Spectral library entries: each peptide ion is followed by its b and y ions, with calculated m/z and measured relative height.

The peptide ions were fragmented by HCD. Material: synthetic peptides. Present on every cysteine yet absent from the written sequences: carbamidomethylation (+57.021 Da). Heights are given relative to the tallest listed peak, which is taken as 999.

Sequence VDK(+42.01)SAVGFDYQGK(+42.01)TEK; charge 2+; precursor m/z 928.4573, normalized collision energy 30
147.113|30 [y1]
215.103|20 [b2]
276.155|30 [y2]
377.203|110 [y3]
385.208|290 [b3]
472.240|80 [b4]
543.277|220 [b5]
547.309|60 [y4]
604.330|240 [y5]
642.346|70 [b6]
699.367|20 [b7]
732.389|70 [y6]
821.410|20 [y14^2]
895.452|190 [y7]
1010.479|210 [y8]
1157.547|160 [y9]
1214.569|999 [y10]
1313.637|350 [y11]
1384.674|150 [y12]
1471.706|170 [y13]

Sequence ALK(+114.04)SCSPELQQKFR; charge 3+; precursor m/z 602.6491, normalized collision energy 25
175.119|20 [y1]
185.128|80 [b2]
322.187|30 [y2]
353.703|10 [y5^2]
410.245|60 [y6^2]
427.266|280 [b3]
450.282|20 [y3]
514.298|30 [b4]
523.293|120 [y8^2]
566.809|100 [y9^2]
578.341|50 [y4]
646.824|180 [y10^2]
674.329|10 [b5]
690.340|999 [y11^2]
706.399|60 [y5]
761.361|20 [b6]
811.409|669 [y12^2]
819.484|30 [y6]
867.951|10 [y13^2]
948.526|10 [y7]
987.456|30 [b8]
1045.579|50 [y8]
1132.611|20 [y9]

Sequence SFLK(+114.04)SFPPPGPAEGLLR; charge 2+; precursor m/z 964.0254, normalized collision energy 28
175.119|20 [y1]
235.108|40 [b2]
348.192|30 [b3]
458.309|20 [y4]
503.788|10 [y10^2]
552.314|60 [y11^2]
590.330|120 [b4]
677.362|40 [b5]
755.441|20 [y7]
790.433|50 [y14^2]
812.462|20 [y8]
824.430|190 [b6]
846.975|20 [y15^2]
909.515|50 [y9]
921.483|40 [b7]
1006.568|170 [y10]
1018.536|10 [b8]
1103.621|999 [y11]
1250.689|100 [y12]
1337.721|190 [y13]

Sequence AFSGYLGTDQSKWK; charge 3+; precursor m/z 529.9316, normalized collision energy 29
147.113|80 [y1]
219.113|200 [b2]
306.145|30 [b3]
333.192|90 [y2]
396.206|10 [y6^2]
446.730|10 [y7^2]
461.287|20 [y3]
475.241|150 [y8^2]
531.783|260 [y9^2]
548.319|50 [y4]
613.314|140 [y10^2]
641.825|210 [y11^2]
685.341|999 [y12^2]
758.875|80 [y13^2]
791.405|60 [y6]
892.452|90 [y7]
949.474|490 [y8]
1062.558|140 [y9]

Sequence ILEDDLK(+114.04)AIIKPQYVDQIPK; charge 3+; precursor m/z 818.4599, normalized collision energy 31
147.113|80 [y1]
227.175|350 [b2]
244.166|999 [y2]
356.218|50 [b3]
471.245|40 [b4]
485.308|70 [y4]
544.293|140 [y9^2]
586.272|90 [b5]
600.335|60 [y5]
608.340|90 [y10^2]
699.404|60 [y6]
756.943|160 [y13^2]
862.467|50 [y7]
878.012|100 [y14^2]
934.554|60 [y15^2]
941.494|70 [b7]
1012.531|150 [b8]
1049.581|110 [y17^2]
1087.578|460 [y9]
1114.102|170 [y18^2]
1125.615|90 [b9]
1170.644|50 [y19^2]
1215.673|130 [y10]
1328.757|80 [y11]
1512.878|60 [y13]

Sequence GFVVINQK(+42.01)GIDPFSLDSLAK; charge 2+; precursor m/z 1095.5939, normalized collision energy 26
205.097|70 [b2]
218.150|70 [y2]
304.166|579 [b3]
403.234|629 [b4]
516.318|230 [b5]
733.409|240 [y7]
758.420|80 [b7]
837.938|110 [y15^2]
928.525|250 [b8]
977.530|809 [y9]
1092.557|619 [y10]
1098.631|90 [b10]
1262.663|999 [y12]
1432.768|440 [y13]
1674.870|410 [y15]
1787.954|100 [y16]

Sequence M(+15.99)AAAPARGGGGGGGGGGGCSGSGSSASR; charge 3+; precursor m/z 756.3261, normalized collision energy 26
219.080|230 [b2]
262.151|20 [y2]
290.117|230 [b3]
361.154|160 [b4]
420.220|20 [y4]
478.199|30 [y10^2]
506.709|20 [y11^2]
507.252|20 [y5]
535.220|30 [y12^2]
563.731|40 [y13^2]
564.274|70 [y6]
571.262|20 [b15^2]
592.241|40 [y14^2]
599.773|30 [b16^2]
620.752|30 [y15^2]
628.283|30 [b17^2]
649.263|20 [y16^2]
651.306|60 [y7]
656.794|40 [b18^2]
708.327|120 [y8]
736.810|40 [b19^2]
780.326|30 [b20^2]
791.817|20 [y21^2]
795.359|140 [y9]
808.836|10 [b21^2]
852.352|20 [b22^2]
869.867|20 [y22^2]
905.386|20 [y23^2]
953.912|999 [y24^2]
955.390|40 [y10]
970.452|20 [b12]
989.431|549 [y25^2]
1012.411|50 [y11]
1024.949|529 [y26^2]
1027.474|20 [b13]
1060.468|90 [y27^2]
1069.433|40 [y12]
1084.495|30 [b14]
1126.454|20 [y13]
1141.517|20 [b15]
1183.476|20 [y14]
1198.538|20 [b16]
1255.560|20 [b17]
1312.581|20 [b18]

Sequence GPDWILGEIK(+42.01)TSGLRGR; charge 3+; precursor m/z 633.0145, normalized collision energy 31
155.081|50 [b2]
270.108|140 [b3]
456.188|70 [b4]
458.770|10 [y8^2]
515.312|70 [y9^2]
569.272|50 [b5]
579.833|50 [y10^2]
608.344|569 [y11^2]
664.886|999 [y12^2]
682.356|20 [b6]
721.428|609 [y13^2]
746.427|10 [y7]
814.468|260 [y14^2]
871.981|220 [y15^2]

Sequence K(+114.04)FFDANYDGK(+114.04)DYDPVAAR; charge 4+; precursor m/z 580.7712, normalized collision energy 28
175.119|80 [y1]
246.156|60 [y2]
257.161|619 [y5^2]
314.674|20 [y6^2]
317.193|549 [y3]
362.177|10 [b5^2]
390.214|120 [b2]
416.262|260 [y4]
419.198|20 [b6^2]
500.730|10 [b7^2]
513.314|999 [y5]
537.282|110 [b3]
574.788|50 [y9^2]
603.299|90 [y10^2]
628.341|110 [y6]
652.309|170 [b4]
660.813|120 [y11^2]
707.823|20 [b10^2]
723.346|200 [b5]
742.344|70 [y12^2]
765.336|60 [b11^2]
791.405|70 [y7]
837.389|300 [b6]
846.868|20 [b12^2]
904.382|140 [b13^2]
906.432|130 [y8]
1000.452|30 [b7]
1115.479|20 [b8]
1172.501|20 [b9]

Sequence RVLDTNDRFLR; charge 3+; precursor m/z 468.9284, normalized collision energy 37
175.119|709 [y1]
256.177|150 [b2]
288.203|210 [y2]
296.190|519 [y4^2]
353.703|50 [y5^2]
369.261|240 [b3]
410.725|50 [y6^2]
435.271|420 [y3]
461.249|989 [y7^2]
484.288|999 [b4]
485.757|240 [b8^2]
518.762|60 [y8^2]
559.291|70 [b9^2]
575.304|280 [y9^2]
585.336|160 [b5]
591.373|20 [y4]
615.833|80 [b10^2]
624.838|370 [y10^2]
699.378|110 [b6]
814.405|270 [b7]

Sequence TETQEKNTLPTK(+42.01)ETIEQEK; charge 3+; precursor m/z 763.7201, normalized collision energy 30
147.113|60 [y1]
231.098|290 [b2]
276.155|50 [y2]
332.145|40 [b3]
404.214|70 [y3]
416.196|20 [b7^2]
460.204|20 [b4]
466.720|130 [b8^2]
523.772|60 [y8^2]
533.257|150 [y4]
574.296|50 [y9^2]
589.246|80 [b5]
622.822|999 [y10^2]
646.341|110 [y5]
679.364|20 [y11^2]
717.341|40 [b6]
747.388|290 [y6]
831.384|90 [b7]
850.957|10 [y14^2]
876.431|310 [y7]
932.432|310 [b8]
979.508|10 [y16^2]
1030.031|110 [y17^2]
1045.516|290 [b9]
1046.536|250 [y8]
1147.584|130 [y9]
1244.637|799 [y10]

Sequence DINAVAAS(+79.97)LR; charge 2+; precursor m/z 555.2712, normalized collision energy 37
175.119|639 [y1]
229.118|729 [b2]
288.203|390 [y2]
343.161|999 [b3]
414.198|539 [b4]
597.276|330 [y5]
696.344|180 [y6]
881.424|170 [y8]